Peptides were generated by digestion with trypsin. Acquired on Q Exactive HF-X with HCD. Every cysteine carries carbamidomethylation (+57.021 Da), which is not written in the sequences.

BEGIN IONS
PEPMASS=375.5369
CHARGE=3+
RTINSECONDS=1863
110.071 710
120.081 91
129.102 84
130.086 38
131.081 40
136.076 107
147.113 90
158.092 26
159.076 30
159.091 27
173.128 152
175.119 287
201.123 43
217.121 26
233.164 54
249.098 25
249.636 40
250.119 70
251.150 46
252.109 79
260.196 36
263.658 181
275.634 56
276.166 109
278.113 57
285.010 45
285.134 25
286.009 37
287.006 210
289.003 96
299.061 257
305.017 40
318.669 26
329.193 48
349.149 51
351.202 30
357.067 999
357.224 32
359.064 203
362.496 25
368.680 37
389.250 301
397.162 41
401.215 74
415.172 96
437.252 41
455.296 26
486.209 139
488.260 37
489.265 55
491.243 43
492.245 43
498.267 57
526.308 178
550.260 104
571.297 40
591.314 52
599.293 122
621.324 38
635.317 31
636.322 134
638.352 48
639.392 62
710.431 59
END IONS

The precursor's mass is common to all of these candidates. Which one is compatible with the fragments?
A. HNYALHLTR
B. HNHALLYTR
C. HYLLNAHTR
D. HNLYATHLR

A = HNYALHLTR.

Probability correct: 99%
Fragment matches: 175.119 is y1; 276.166 is y2; 389.250 is y3; 526.308 is y4; 263.658 is y4++; 639.392 is y5; 710.431 is y6; 437.252 is y7++; 252.109 is b2; 415.172 is b3; 486.209 is b4; 599.293 is b5; 368.680 is b6++; 158.092 is y1-NH3; 397.162 is b3-H2O; 571.297 is a5; 349.149 is internal NYA; 110.071 is immonium H; 136.076 is immonium Y